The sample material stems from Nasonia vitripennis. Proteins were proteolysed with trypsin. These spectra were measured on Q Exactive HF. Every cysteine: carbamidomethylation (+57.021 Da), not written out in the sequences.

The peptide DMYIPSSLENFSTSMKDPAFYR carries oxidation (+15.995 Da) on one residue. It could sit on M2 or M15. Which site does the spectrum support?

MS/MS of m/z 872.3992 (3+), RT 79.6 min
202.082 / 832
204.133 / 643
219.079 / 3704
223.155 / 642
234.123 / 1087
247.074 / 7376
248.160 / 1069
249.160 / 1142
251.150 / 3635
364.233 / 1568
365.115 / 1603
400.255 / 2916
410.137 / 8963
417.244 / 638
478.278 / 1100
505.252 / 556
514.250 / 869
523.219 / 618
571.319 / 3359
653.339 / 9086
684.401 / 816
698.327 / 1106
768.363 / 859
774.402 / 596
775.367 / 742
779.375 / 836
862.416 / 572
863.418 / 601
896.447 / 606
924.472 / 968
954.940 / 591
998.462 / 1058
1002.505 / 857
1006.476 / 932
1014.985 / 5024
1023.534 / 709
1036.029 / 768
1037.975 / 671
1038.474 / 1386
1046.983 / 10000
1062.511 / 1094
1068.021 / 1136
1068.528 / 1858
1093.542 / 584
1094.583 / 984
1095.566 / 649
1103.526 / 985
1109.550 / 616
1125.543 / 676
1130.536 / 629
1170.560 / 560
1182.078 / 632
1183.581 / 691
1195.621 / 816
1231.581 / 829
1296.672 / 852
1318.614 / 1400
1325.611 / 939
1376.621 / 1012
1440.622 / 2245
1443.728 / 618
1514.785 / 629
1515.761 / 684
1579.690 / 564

The modification resides on M15; written in full, DMYIPSSLENFSTSM[Oxidation]KDPAFYR. Localization to M15 is in line with b2 at 247.074, b3 at 410.137 and y18²⁺ at 1046.983; localization to M2 is not.

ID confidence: very strong
Annotation:
- y18²⁺, 1046.983
- y5, 653.339
- b3, 410.137
- b2, 247.074
- y18-CH4SO²⁺, 1014.985
- a2, 219.079
- y11, 1318.614
- y18-NH3²⁺, 1038.474
- y17²⁺, 998.462
- y19²⁺, 1103.526
- internal PSSLE, 514.250
- y6, 768.363
- y10, 1231.581
- y18-H2O²⁺, 1037.975
- y9, 1130.536
- b4, 523.219
- y7, 896.447
- y16²⁺, 954.940
- y13, 1579.690
Likely also present: IHINPGM[Oxidation]FTAAFTTAVIYREDTK, 3+, precursor 871.44. Ions: y2 248.160, b2 251.150, b3 364.233, b4 478.278, y7 924.472, y9 1094.583, y10 1195.621, y11 1296.672, y13 1514.785